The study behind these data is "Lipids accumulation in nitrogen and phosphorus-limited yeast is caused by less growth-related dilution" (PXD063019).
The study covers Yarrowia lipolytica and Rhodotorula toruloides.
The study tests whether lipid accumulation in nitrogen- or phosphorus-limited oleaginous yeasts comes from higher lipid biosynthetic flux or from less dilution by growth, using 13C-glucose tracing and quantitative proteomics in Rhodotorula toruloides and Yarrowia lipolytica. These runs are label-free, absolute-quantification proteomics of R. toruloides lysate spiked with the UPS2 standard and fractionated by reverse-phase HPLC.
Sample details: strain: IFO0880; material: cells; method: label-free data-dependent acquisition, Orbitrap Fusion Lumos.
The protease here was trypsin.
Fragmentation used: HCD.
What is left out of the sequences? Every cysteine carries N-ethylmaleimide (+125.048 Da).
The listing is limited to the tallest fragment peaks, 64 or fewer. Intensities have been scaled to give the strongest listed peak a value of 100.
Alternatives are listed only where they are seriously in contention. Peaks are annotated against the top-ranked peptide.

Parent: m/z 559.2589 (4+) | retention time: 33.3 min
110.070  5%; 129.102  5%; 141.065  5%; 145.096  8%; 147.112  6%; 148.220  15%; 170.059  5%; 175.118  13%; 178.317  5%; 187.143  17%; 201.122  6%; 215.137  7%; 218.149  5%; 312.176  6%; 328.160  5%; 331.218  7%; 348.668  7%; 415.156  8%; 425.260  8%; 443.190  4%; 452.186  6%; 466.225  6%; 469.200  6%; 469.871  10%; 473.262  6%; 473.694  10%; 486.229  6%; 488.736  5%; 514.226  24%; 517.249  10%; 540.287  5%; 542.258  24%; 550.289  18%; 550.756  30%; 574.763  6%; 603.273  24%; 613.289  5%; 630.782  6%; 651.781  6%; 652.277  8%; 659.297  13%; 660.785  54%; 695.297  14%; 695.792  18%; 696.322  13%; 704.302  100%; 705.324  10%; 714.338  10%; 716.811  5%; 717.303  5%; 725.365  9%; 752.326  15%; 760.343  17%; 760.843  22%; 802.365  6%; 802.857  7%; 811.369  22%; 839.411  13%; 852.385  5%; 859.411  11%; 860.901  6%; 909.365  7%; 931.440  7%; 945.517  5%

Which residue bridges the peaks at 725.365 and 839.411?
Difference 114.046, in line with asparagine (N) (residue mass 114.043).

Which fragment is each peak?
y1	175.12
y2	312.18
y3	425.26
y4	540.29
y6	725.37
y7	839.41
y8 2+	488.74
y9 2+	517.25
y10 2+	574.76
y11 2+	603.27
y12 2+	660.79
y13 2+	704.30
y13 3+	469.87
y14 2+	760.84
y15 2+	811.37
y16 2+	860.90
b4	415.16
b5	514.23
b6	613.29
b7	714.34
y12-H2O 2+	651.78
y12-NH3 2+	652.28
y13-H2O 2+	695.30
y13-NH3 2+	695.79
y14-NH3 2+	752.33
y15-H2O 2+	802.37
y15-NH3 2+	802.86
y16-NH3 2+	852.39
b7-H2O	696.32
a5	486.23
internal TL-CO	187.14
internal VT	201.12
internal TL	215.14
internal NNV	328.16
internal DNNV	443.19
imm(H)	110.07

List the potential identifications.
ADNNVVTLSN[+0.9840]GDGHNGQDLHR 0.99

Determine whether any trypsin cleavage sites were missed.
None.

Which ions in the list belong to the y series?
y1, y2, y3, y4, y6, y7, y8, y9, y10, y11, y12, y13, y14, y15 and y16.

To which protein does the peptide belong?
RHTO0S09e00342g1_1 (RHTO0S_09e00342g, A0A061B2I6, Rhodotorula toruloides), residues 16 to 36; the same sequence is also encoded elsewhere (other genes: 1).

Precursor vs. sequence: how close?
The calculated value is m/z 559.2600, and the resulting error is -1.9 ppm.